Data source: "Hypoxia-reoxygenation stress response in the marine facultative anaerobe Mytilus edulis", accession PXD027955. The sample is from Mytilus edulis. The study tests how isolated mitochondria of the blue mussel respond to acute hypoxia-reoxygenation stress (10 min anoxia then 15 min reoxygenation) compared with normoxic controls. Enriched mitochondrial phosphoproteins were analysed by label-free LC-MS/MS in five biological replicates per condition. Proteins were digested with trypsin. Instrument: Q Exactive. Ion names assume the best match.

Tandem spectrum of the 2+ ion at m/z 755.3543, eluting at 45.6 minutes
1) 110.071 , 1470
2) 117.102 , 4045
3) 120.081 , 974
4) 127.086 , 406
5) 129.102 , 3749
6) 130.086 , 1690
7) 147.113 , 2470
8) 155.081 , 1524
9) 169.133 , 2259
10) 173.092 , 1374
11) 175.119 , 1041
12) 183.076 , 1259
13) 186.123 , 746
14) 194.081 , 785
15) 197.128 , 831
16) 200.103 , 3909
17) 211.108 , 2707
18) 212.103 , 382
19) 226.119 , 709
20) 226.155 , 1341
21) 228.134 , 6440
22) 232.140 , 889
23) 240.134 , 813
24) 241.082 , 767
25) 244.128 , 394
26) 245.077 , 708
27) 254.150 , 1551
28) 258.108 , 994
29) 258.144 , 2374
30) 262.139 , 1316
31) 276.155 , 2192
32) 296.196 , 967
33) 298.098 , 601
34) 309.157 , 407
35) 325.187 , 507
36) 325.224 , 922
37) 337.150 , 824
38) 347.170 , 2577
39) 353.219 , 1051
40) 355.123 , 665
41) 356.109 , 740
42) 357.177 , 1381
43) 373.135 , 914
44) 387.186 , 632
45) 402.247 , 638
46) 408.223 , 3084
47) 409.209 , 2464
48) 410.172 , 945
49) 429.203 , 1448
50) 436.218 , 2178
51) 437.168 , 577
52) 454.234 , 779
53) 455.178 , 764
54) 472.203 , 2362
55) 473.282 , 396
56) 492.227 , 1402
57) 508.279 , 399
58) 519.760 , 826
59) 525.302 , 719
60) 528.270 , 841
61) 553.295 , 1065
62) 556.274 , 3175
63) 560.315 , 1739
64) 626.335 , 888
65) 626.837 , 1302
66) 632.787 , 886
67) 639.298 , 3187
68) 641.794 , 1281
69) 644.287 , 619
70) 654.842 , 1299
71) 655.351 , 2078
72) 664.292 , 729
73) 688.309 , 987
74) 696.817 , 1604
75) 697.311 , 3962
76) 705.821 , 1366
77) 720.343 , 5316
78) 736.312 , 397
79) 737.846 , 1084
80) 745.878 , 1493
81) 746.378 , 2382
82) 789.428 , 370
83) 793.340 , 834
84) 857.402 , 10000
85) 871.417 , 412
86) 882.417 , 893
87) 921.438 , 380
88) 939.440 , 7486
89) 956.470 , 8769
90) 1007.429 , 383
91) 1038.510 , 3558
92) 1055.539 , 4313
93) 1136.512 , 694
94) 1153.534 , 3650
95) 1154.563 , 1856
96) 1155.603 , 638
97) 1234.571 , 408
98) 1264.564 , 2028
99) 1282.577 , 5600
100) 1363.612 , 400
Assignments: 147.113 -> y1 +K, 276.155 -> y2 +E, 492.227 -> y4 +SE, 639.298 -> y5 +F, 882.417 -> y7 +KD, 939.440 -> y8 +G, 1038.510 -> y9 +V, 519.760 -> y9²⁺, 1153.534 -> y10 +D, 1282.577 -> y11 +E, 641.794 -> y11²⁺, 705.821 -> y12²⁺ +Q, 228.134 -> b2 +VQ, 357.177 -> b3 +E, 472.203 -> b4 +D, 871.417 -> b8, 1234.571 -> b11 +FSE, 1363.612 -> b12 +E, 129.102 -> y1-H2O, 130.086 -> y1-NH3, 258.144 -> y2-H2O, 387.186 -> y3-H2O, 736.312 -> y6-H2O, 921.438 -> y8-H2O, 1136.512 -> y10-NH3, 1264.564 -> y11-H2O, 632.787 -> y11-H2O²⁺, 696.817 -> y12-H2O²⁺, 697.311 -> y12-NH3²⁺, 211.108 -> b2-NH3, 455.178 -> b4-NH3, 355.123 -> QED-H2O internal, 373.135 -> QED internal, 120.081 -> imm(F)
Possible sequences:
1) VQEDVGKDFSEEK (0.99)
Mods: none
Precursor error: -3.6 ppm
Matched intensity: 40%
Source protein: Citrate synthase (MEDL_8294, A0A8S3QET5)
Measured neutral mass: 1508.694 Da
Order not fixed by the main ion series: K7-D8, S10-E11